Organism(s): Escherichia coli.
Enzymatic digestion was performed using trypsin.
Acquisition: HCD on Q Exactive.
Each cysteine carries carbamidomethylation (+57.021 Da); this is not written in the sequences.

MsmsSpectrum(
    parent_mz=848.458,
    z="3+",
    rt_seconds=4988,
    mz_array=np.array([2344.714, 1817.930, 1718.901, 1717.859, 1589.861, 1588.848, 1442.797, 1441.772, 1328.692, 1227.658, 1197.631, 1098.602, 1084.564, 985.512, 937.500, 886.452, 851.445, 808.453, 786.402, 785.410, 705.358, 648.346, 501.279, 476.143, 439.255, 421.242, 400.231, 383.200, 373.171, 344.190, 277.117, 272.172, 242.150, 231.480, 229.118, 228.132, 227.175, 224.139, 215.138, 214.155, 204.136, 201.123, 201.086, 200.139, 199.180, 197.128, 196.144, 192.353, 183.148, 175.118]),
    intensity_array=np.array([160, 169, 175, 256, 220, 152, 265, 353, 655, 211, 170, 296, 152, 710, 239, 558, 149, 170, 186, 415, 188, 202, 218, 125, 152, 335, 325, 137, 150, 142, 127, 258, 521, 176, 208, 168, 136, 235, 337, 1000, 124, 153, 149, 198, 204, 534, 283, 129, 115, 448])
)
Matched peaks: 175.118 y1; 400.231 y3; 501.279 y4; 648.346 y5; 785.410 y6; 886.452 y7; 985.512 y8; 1098.602 y9; 1227.658 y10; 1328.692 y11; 1441.772 y12; 1588.848 y13; 242.150 b2; 383.200 y3-NH3; 786.402 y13-NH3^2; 224.139 b2-H2O; 439.255 b4-NH3; 808.453 b8-H2O; 937.500 b9-H2O; 1084.564 b10-H2O; 214.155 a2; 197.128 int LT-H2O; 199.180 int IL-CO; 201.086 int AE; 201.123 int VT; 215.138 int LT; 227.175 int IL; 229.118 int VE; 277.117 int EF; 373.171 int TAEA; 1589.861 y13 isotope
Call: QILTAEAVEFLTELVTHFTPQR (99%)
PTMs: none; Formula: C116H183N29O35; Intensity explained: 73%; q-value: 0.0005; Protein: Malate synthase A (aceB, P08997); Species: Escherichia coli